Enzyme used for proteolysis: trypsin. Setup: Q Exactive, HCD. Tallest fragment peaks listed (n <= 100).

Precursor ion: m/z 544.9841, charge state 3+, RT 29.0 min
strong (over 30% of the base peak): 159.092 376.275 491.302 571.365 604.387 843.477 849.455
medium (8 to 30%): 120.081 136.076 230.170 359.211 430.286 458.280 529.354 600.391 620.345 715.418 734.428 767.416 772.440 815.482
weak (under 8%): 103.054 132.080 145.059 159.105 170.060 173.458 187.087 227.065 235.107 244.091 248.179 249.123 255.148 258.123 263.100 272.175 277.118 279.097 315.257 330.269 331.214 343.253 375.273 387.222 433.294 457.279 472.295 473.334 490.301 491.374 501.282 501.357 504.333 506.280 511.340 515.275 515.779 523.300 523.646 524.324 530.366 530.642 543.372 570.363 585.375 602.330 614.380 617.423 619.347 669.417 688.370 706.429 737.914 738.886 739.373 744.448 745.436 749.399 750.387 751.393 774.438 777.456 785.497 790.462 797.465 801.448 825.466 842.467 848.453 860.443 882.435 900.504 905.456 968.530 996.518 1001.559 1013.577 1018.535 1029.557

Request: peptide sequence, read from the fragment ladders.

The precursor at m/z 544.9841 with charge 3+ has a neutral mass of 1631.930 Da.

y ladder, read from the C-terminal end, beginning with water plus a proton (19.018):
y1 376.275: +357.257 = K(+229.16)
y2 491.302: +115.027 = D
y3 604.387: +113.085 = L/I
y4 790.462: +186.075 = W
Difference between MH+ and the last y ion: 842.48 = an unresolved gap

The b ladder begins at 1.007 (a proton) and is read from the N-terminus:
b1 343.253: +342.246 = L/I with the terminal +229.16
b2 430.286: +87.033 = S
b3 529.354: +99.068 = V
b4 600.391: +71.037 = A
b5 715.418: +115.027 = possibly D
b6 772.440: +57.022 = G
b7 843.477: +71.037 = A
b8 1029.557: +186.080 = W
From the last b ion up to MH+ less water: 585.37 = an unresolved gap

Putting the steps together: [TMT6plex]-LSVA[115.027]GAWLDK[TMT6plex]. This is not a full sequence. Read L as L or I.

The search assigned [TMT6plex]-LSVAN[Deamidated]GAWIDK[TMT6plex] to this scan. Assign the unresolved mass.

Gap 115.027 -> N[Deamidated] (115.027)
Peptide mass: 1631.929 Da (calculated).

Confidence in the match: almost certain
Ion assignments: 376.275: y1; 491.302: y2; 604.387: y3; 790.462: y4; 602.330: y9 2+; 343.253: b1; 430.286: b2; 529.354: b3; 600.391: b4; 715.418: b5; 772.440: b6; 843.477: b7; 1029.557: b8; 387.222: y4-NH3 2+; 511.340: b3-H2O; 825.466: b7-H2O; 315.257: a1; 501.357: a3; 744.448: a6; 815.482: a7; 1001.559: a8; 244.091: int. AN[Deamidated]G; 258.123: int. AW; 159.092: imm W; 230.170: intact tag